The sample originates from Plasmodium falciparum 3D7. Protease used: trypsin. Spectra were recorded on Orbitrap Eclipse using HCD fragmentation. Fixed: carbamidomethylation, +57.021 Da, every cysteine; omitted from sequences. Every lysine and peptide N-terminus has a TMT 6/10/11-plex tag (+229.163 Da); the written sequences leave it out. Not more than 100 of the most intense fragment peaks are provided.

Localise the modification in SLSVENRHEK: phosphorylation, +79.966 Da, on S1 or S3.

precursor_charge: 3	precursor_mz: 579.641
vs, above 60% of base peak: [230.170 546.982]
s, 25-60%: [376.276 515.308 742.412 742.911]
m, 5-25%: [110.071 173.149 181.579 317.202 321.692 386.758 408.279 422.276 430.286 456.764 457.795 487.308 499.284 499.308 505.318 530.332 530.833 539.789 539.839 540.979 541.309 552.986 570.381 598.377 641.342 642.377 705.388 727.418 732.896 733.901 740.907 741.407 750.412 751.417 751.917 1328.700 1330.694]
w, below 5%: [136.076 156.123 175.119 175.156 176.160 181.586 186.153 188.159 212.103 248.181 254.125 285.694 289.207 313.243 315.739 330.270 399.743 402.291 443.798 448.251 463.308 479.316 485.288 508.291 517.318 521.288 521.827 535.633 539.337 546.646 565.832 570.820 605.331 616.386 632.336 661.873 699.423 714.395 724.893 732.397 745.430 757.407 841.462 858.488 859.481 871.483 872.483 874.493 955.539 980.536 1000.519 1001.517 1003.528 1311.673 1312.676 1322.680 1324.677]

b1 at 317.202 and b2 at 430.286 can be matched with the modification on S3, but not with it on S1. site: S3 | peptide: SLS[Phospho]VENRHEK.

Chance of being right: 99%
Peak assignments: 376.276: y1; 505.318: y2; 642.377: y3; 321.692: y3(2+); 399.743: y4(2+); 456.764: y5(2+); 521.288: y6(2+); 570.820: y7(2+); 317.202: b1; 430.286: b2; 487.308: y2-H2O; 448.251: y5-NH3(2+); 605.331: y8-H3PO4(2+); 661.873: y9-H3PO4(2+); 499.308: b3-H3PO4; 598.377: b4-H3PO4; 727.418: b5-H3PO4; 841.462: b6-H3PO4; 499.284: b7-H3PO4(2+); 632.336: b9-H3PO4(2+); 289.207: a1; 402.291: a2; 546.982: parent-H3PO4(3+); 110.071: immonium H; 230.170: tag ion